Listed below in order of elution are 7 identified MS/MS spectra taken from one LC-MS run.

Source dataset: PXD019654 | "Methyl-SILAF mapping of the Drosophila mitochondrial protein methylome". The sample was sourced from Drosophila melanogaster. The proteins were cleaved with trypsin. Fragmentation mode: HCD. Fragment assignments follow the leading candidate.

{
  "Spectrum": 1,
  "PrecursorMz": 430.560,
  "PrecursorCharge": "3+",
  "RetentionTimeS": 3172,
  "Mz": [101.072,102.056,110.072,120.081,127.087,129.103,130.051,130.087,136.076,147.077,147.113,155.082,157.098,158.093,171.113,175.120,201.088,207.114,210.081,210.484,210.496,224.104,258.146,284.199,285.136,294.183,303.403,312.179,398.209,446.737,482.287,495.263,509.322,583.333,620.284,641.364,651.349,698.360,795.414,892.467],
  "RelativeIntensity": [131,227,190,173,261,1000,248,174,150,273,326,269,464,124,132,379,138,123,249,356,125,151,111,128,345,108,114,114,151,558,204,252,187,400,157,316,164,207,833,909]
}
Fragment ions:
- 175.120: y1
- 312.179: y2
- 482.287: y4
- 583.333: y5
- 698.360: y6
- 795.414: y7
- 892.467: y8
- 446.737: y8(2+)
- 157.098: b2
- 398.209: b5
- 495.263: b6
- 158.093: y1-17
- 129.103: a2
- 127.087: int GP-28
- 155.082: int GP
- 171.113: int GL
- 110.072: imm(H)
ID: VGSGPPPDTGLHR (confident, 99%)
Chemical formula: C55H88N18O18
Intensity explained: 59%

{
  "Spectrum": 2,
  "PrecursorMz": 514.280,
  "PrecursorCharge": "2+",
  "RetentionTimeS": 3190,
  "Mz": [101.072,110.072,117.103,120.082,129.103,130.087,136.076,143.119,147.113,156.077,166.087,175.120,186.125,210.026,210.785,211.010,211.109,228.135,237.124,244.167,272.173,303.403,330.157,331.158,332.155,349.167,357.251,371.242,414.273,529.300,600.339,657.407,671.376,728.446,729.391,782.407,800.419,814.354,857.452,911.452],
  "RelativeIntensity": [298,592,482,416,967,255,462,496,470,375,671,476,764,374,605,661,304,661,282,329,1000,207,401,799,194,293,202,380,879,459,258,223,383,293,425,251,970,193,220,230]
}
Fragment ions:
- 147.113: y1
- 357.251: y3
- 414.273: y4
- 529.300: y5
- 600.339: y6
- 671.376: y7
- 800.419: y8
- 228.135: b2
- 129.103: y1-18
- 130.087: y1-17
- 782.407: y8-18
- 911.452: y9-17
- 211.109: b2-17
- 101.072: imm(Q)
ID: VQEAAN[Deamidated]GPLK (fairly confident, 90%)
Chemical formula: C44H74N12O16
Intensity explained: 36%

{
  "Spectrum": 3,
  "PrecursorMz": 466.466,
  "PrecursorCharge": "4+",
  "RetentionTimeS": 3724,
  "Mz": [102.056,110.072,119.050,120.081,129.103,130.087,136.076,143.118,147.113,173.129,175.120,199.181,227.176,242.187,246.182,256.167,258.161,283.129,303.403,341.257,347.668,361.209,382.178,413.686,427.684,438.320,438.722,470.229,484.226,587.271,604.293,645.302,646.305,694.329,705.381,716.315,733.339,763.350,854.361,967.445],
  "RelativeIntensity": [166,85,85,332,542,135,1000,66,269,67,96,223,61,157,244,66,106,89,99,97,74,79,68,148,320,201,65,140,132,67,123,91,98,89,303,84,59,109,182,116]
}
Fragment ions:
- 147.113: y1
- 246.182: y2
- 361.209: y3
- 604.293: y5
- 733.339: y6
- 694.329: b6
- 347.668: b6(2+)
- 854.361: b7
- 427.684: b7(2+)
- 967.445: b8
- 484.226: b8(2+)
- 129.103: y1-18
- 130.087: y1-17
- 587.271: y5-17
- 716.315: y6-17
- 143.118: a2
- 102.056: imm(E)
- 110.072: imm(H)
- 136.076: imm(Y)
ID: GLHRDDC[Carbamidomethyl]LYENEDVK (confident, 99%)
Chemical formula: C77H119N23O29S
Intensity explained: 59%

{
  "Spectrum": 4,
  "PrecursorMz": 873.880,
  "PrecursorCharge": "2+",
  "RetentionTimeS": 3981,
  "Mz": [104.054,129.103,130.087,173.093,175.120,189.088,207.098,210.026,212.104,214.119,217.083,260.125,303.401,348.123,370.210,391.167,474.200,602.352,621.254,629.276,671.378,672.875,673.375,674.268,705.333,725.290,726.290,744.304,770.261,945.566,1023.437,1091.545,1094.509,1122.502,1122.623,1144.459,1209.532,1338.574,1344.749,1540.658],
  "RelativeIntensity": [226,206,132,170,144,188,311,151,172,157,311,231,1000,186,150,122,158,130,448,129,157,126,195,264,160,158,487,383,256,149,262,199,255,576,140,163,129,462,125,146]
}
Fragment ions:
- 207.098: y2
- 705.333: b6
- 1023.437: b9
- 1122.502: b10
- 1209.532: b11
- 1338.574: b12
- 1540.658: b14
- 189.088: y2-18
- 260.125: y3-18
- 391.167: y4-18
- 1094.509: a10
- 348.123: int SEM
- 104.054: imm(M)
ID: VYRGDNTC[Carbamidomethyl]GVSEMATS (fairly confident, 90%)
Chemical formula: C69H111N21O28S2
Intensity explained: 34%

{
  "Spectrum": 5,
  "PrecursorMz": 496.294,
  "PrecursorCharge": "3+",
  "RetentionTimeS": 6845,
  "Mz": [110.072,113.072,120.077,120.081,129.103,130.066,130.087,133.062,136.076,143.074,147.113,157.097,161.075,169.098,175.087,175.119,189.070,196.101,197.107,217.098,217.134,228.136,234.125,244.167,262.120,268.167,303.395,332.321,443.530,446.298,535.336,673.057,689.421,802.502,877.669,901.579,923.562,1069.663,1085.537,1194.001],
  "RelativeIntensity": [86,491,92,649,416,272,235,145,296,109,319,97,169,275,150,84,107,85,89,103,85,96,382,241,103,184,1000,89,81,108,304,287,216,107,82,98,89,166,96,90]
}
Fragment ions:
- 147.113: y1
- 446.298: y4
- 689.421: y6
- 802.502: y7
- 901.579: y8
- 1069.663: y10
- 535.336: y10(2+)
- 262.120: b2
- 129.103: y1-18
- 130.087: y1-17
- 234.125: a2
- 268.167: int VPA
- 120.081: imm(F)
ID: NFGVPAVIKDSLVK (confident, 99%)
Chemical formula: C69H115N17O19
Intensity explained: 40%

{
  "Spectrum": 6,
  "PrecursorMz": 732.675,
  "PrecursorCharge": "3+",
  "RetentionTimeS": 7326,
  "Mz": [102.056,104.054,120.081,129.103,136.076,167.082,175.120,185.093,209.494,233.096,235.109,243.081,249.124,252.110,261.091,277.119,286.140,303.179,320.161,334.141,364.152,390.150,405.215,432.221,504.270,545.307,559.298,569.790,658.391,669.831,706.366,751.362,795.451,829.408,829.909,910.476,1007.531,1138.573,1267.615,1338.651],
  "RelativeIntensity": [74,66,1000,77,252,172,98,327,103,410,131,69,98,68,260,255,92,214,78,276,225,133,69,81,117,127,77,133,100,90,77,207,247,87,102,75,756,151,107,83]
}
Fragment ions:
- 175.120: y1
- 303.179: y2
- 432.221: y3
- 545.307: y4
- 658.391: y5
- 795.451: y6
- 910.476: y7
- 1007.531: y8
- 504.270: y8(2+)
- 1138.573: y9
- 569.790: y9(2+)
- 1267.615: y10
- 1338.651: y11
- 669.831: y11(2+)
- 751.362: y12(2+)
- 829.408: y14(2+)
- 261.091: b2
- 243.081: b2-18
- 390.150: b3-18
- 102.056: a1
- 233.096: a2
- 235.109: int YA
- 249.124: int FE-28
- 277.119: int FE
- 286.140: int EGV
- 320.161: int GVY
- 334.141: int FEG
- 364.152: int YAE
- 104.054: imm(M)
- 120.081: imm(F)
- 136.076: imm(Y)
- 829.909: y14(2+) M+1
ID: EMFEGVYAEMPDHLIEQR as its M+2 isotope (confident, 99%)
Chemical formula: C96H144N24O31S2
Intensity explained: 86%

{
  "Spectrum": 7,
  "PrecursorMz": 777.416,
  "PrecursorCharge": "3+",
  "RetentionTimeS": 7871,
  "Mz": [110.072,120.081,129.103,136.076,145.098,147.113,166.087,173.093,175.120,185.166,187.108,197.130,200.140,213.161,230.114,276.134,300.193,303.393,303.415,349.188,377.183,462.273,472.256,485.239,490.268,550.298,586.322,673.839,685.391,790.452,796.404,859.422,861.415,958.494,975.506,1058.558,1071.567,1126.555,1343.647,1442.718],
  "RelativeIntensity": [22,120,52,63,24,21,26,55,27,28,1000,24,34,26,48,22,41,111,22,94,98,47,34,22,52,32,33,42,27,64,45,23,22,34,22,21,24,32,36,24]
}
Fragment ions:
- 187.108: y2
- 300.193: y3
- 173.093: b2
- 230.114: b3
- 377.183: b4
- 490.268: b5
- 861.415: b9
- 472.256: b5-18
- 145.098: a2
- 349.188: a4
- 462.273: a5
- 185.166: int VI-28
- 213.161: int VI
- 276.134: int AGF
- 120.081: imm(F)
ID: TAGFIGADQLGDSLKGSDVVVIPA (fairly confident, 90%)
Chemical formula: C103H168N26O35
Intensity explained: 66%